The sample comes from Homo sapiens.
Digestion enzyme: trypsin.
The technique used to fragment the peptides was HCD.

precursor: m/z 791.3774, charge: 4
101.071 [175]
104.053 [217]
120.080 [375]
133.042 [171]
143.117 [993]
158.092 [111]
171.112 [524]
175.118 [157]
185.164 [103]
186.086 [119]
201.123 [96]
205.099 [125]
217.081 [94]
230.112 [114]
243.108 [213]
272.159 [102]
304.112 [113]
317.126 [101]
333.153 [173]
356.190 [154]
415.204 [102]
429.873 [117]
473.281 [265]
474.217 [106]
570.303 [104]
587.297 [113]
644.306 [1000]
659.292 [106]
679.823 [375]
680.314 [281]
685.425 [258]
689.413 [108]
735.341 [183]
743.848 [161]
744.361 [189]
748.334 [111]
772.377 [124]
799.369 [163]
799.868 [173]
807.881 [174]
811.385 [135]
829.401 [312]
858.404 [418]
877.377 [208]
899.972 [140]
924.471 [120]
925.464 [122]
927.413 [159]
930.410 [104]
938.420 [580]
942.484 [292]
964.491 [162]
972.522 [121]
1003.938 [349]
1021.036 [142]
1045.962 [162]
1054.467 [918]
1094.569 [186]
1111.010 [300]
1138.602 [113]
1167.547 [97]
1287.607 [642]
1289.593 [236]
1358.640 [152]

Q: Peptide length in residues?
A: It has 28 residues.

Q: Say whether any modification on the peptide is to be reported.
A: Affirmative: carbamidomethylation on C13 and carbamidomethylation on C23.

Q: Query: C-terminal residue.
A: R = arginine.

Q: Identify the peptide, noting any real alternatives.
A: {"AVTDSINQLITMC[Carbamidomethyl]TQQAPGQKEC[Carbamidomethyl]DNALR": "99%"}

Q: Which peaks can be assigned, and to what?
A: 175.118 is y1+ | 473.281 is y4+ | 748.334 is y6+ | 877.377 is y7+ | 1287.607 is y11+ | 644.306 is y11++ | 429.873 is y11+++ | 1358.640 is y12+ | 679.823 is y12++ | 743.848 is y13++ | 807.881 is y14++ | 858.404 is y15++ | 938.420 is y16++ | 1003.938 is y17++ | 1054.467 is y18++ | 1111.010 is y19++ | 1167.547 is y20++ | 171.112 is b2+ | 272.159 is b3+ | 474.217 is b5+ | 587.297 is b6+ | 829.401 is b8+ | 942.484 is b9+ | 158.092 is y1-NH3+ | 735.341 is y13-NH3++ | 799.369 is y14-NH3++ | 811.385 is b8-H2O+ | 924.471 is b9-H2O+ | 925.464 is b9-NH3+ | 1138.602 is b11-H2O+ | 143.117 is a2+ | 186.086 is internal GQ | 201.123 is internal VT | 217.081 is internal TD | 230.112 is internal TQ | 243.108 is internal NQ | 304.112 is internal TDS | 356.190 is internal INQ | 101.071 is immonium Q | 104.053 is immonium M | 133.042 is immonium C(cam) | 799.868 is y14-NH3++ isotope

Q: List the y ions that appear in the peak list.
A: y1, y4, y6, y7, y11, y12, y13, y14, y15, y16, y17, y18, y19 and y20.

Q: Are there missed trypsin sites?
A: 1, C-terminal to K21.

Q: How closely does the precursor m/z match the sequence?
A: The expected m/z is 791.3799, making the error -3.1 ppm.